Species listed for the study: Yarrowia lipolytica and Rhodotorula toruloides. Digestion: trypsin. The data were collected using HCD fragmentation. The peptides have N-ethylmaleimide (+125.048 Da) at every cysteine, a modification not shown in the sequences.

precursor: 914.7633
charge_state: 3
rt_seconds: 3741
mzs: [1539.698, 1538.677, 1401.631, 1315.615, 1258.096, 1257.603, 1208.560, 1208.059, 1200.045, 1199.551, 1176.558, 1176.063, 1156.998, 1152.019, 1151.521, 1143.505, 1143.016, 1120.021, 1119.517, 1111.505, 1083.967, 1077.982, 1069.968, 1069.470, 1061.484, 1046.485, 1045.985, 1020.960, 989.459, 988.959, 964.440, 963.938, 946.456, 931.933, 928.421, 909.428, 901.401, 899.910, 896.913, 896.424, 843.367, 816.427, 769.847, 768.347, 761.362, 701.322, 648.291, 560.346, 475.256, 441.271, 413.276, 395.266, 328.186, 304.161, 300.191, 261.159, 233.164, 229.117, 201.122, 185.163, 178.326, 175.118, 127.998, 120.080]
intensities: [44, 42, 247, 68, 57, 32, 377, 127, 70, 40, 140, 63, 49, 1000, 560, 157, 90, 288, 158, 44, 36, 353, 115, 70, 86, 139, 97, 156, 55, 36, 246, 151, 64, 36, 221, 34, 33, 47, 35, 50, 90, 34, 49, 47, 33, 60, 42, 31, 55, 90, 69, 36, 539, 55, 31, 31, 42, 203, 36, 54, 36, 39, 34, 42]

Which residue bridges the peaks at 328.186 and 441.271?
The spacing of 113.085 matches leucine or isoleucine (L/I), whose residue mass is 113.084.

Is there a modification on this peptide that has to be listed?
Yes. Reportable: oxidation on M11.

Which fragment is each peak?
ion	m/z
y1	175.118
y2	304.161
y5	648.291
y8	946.456
y9	1061.484
y12	1401.631
y12++	701.322
y13	1538.677
y13++	769.847
y14++	843.367
y15++	899.910
y16++	928.421
y17++	963.938
y18++	1020.960
y19++	1077.982
y20++	1151.521
y21++	1208.059
y22++	1257.603
b2	229.117
b3	328.186
b4	441.271
b7	816.427
y16-CH4SO++	896.424
y17-CH4SO++	931.933
y18-CH4SO++	988.959
y19-CH4SO++	1045.985
y19-NH3++	1069.470
y20-CH4SO++	1119.517
y20-NH3++	1143.016
y21-CH4SO++	1176.063
y21-NH3++	1199.551
a2	201.122
a3	300.191
a4	413.276
int. IF-CO	233.164
int. IF	261.159
int. DVIF	475.256
immonium F	120.080
y17++ iso1	964.440
y18-CH4SO++ iso1	989.459
y19-CH4SO++ iso1	1046.485
y19-NH3++ iso1	1069.968
y20-CH4SO++ iso1	1120.021
y20++ iso1	1152.019
y21-CH4SO++ iso1	1176.558
y21-NH3++ iso1	1200.045
y22++ iso1	1258.096

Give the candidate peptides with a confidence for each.
LDVIFNNAGIM[Oxidation]HPQDDNALNTEER (very high, 99%)

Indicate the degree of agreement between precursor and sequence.
The error is -1.3 ppm, given a calculated m/z of 914.7644.